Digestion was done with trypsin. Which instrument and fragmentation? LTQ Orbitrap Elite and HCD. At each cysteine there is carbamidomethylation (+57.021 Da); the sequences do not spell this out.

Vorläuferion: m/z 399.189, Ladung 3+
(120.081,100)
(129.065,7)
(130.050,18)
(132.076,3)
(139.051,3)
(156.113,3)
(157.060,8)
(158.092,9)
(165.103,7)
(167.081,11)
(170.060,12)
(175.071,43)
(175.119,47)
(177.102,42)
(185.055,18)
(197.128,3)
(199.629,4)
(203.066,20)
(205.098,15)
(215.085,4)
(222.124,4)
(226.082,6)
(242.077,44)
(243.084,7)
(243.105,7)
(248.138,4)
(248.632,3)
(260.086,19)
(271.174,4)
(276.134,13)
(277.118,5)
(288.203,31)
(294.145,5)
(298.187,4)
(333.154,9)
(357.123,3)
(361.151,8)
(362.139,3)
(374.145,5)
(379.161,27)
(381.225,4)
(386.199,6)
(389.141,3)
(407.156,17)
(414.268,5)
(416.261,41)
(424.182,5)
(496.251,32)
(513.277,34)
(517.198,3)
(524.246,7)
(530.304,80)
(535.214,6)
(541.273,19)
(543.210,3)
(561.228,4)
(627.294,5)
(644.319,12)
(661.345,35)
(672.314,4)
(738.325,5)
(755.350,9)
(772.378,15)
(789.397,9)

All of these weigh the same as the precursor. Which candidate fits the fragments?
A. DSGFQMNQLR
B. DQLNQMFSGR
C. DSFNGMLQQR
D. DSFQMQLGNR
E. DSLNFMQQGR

Answer: A
For the b and y ions, the match counts are 10 for A, 1 for B, 2 for C, 2 for D and 2 for E.

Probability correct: 99%
Annotation:
  120.081 imm(F)
  158.092 y1-NH3+
  175.071 a2+
  175.119 y1+
  177.102 internal GF-CO
  185.055 b2-H2O+
  203.066 b2+
  205.098 internal GF
  242.077 b3-H2O+
  248.138 internal FQ-CO
  260.086 b3+
  271.174 y2-NH3+
  276.134 internal FQ
  288.203 y2+
  333.154 internal GFQ
  379.161 a4+
  389.141 b4-H2O+
  407.156 b4+
  416.261 y3+
  513.277 y4-NH3+
  530.304 y4+
  535.214 b5+
  644.319 y5-NH3+
  661.345 y5+
  772.378 y6-NH3+
  789.397 y6+